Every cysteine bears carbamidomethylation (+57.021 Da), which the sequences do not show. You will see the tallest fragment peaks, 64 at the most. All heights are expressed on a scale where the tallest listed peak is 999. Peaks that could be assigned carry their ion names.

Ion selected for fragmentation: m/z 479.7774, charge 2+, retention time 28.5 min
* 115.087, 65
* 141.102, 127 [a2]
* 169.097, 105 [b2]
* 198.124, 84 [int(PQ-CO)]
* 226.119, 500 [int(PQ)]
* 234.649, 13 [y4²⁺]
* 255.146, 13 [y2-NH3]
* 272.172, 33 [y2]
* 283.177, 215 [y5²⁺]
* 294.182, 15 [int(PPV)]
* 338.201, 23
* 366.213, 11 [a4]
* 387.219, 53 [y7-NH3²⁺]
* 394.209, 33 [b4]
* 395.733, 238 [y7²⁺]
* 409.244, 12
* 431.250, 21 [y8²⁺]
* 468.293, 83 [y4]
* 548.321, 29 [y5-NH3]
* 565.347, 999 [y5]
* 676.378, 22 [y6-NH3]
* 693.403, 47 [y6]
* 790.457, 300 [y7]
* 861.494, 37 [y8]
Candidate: PAPQPPVPR
Chance of being right: 99%
Next best: nothing close
Modifications: none | Theoretical neutral mass: 957.5396 Da | Matched intensity: 97% | Bond coverage: 6 of 8 | Species: Homo sapiens

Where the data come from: The sample originates from Homo sapiens. Cleavage enzyme: trypsin. Fragment ions were generated by HCD.